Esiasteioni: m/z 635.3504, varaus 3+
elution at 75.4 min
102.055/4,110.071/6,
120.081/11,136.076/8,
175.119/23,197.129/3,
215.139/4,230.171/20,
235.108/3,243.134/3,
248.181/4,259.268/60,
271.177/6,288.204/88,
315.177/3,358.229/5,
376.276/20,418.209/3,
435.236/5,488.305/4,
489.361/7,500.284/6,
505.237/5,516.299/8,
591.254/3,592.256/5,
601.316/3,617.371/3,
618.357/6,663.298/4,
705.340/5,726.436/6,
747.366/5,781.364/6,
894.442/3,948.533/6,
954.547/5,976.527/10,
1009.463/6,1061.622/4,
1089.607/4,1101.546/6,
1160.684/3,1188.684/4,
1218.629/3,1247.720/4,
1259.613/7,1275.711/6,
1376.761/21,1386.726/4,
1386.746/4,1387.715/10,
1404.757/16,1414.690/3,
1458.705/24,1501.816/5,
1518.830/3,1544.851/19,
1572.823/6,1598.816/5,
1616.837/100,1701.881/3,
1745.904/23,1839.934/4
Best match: (+229.16)-QGTPLVEIVSEPDIR with a sodium ion in place of a proton (+21.982 Da) (unlocalised)
Match confidence: fairly confident, 90%
Species: Bacillus subtilis
Peak labels:
102.055 E immonium
175.119 y1
230.171 whole tag
271.177 y2-NH3
288.204 y2
358.229 b1
488.305 a3
500.284 y4
516.299 b3
726.436 b5
948.533 a7
976.527 b7
1061.622 a8
1089.607 b8
1160.684 a9
1188.684 b9
1247.720 a10
1275.711 b10
1376.761 a11
1386.746 b11-H2O
1404.757 b11
1501.816 b12
1598.816 b13-H2O
1616.837 b13

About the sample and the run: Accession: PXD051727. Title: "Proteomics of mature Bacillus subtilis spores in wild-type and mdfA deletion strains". The biological source of the sample is Bacillus subtilis PY79. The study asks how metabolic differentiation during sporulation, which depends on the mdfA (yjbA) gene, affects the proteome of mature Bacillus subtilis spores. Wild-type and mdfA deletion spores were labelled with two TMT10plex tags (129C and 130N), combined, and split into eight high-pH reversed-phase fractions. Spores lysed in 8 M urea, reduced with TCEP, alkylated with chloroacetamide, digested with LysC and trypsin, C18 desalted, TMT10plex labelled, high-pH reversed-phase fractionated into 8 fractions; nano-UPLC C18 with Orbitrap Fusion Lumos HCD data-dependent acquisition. Conditions of this sample: strain: PY79; material: mature spores; extract: high pH reversed-phase peptide fraction; fraction: 2. Proteins were digested with trypsin.